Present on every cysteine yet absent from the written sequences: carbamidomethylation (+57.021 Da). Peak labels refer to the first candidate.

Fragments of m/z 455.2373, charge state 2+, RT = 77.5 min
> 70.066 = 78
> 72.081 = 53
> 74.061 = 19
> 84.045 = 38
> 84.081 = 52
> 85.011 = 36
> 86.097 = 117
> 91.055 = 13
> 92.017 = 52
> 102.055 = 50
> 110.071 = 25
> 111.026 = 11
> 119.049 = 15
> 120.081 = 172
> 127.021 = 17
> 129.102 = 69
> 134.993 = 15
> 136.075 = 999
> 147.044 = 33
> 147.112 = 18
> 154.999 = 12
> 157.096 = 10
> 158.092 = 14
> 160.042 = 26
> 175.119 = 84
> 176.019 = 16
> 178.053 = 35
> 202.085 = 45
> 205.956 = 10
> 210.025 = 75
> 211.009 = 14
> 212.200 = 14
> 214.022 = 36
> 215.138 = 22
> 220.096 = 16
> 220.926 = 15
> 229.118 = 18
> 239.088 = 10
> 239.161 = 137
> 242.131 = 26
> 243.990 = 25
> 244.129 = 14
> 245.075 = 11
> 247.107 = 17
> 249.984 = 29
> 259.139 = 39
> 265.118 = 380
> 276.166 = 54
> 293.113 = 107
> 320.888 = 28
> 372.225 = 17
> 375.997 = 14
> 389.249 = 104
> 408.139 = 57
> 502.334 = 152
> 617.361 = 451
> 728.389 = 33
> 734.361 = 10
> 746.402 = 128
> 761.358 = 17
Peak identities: y1 +R (175.119); y2 +T (276.166); y3 +L (389.249); y4 +L (502.334); y5 +D (617.361); y6 +E (746.402); b2 +YE (293.113); b3 +D (408.139); y1-NH3 (158.092); y2-NH3 (259.139); y3-NH3 (372.225); y6-H2O (728.389); a2 (265.118); internal LT (215.138); internal DL (229.118); internal ED (245.075); Imm-T (74.061); Imm-E-H2O (84.045); Imm-L/I (86.097); Imm-E (102.055); Imm-Y (136.075)
Call: YEDLLTR
ID confidence: high
Modifications: none | Elemental formula: C40H64N10O14 | Precursor error: -0.3 ppm | Share of listed intensity explained: 69% | Bond coverage: 6 of 6 | Protein: Growth/differentiation factor 15 (GDF15, Q99988) | Measured neutral mass: 908.460 Da | Residues whose order the peaks leave open: none

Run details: Species listed for the study: Homo sapiens and Mus musculus. Peptides were produced with trypsin as the protease. What were the spectra measured on? Q Exactive.